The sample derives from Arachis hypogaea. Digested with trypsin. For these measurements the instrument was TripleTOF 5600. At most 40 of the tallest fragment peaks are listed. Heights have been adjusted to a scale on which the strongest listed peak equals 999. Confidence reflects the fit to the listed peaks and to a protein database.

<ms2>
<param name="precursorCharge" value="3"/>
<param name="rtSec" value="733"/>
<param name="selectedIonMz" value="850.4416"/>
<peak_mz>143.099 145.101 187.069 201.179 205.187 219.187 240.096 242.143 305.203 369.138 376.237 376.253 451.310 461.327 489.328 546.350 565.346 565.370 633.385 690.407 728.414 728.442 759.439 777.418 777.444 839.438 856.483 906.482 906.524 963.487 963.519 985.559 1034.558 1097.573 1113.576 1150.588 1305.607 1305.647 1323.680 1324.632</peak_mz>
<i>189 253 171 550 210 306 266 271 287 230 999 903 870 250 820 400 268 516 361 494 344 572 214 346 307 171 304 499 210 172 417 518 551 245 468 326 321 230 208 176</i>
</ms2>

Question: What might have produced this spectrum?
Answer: [+304.2054]-AIGSGSEGADSSLQEQYNK[+304.2054]
Posterior probability: 99%
Also possible: none in contention

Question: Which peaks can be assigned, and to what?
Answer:
y1 451.310
y2 565.370
y3 728.414
y4 856.483
y6 1113.576
b1 376.253
b2 489.328
b3 546.350
b4 633.385
b5 690.407
b6 777.444
b7 906.482
b8 963.519
b9 1034.558
b6-H2O 759.439
b12-H2O 1305.607
int. EG 187.069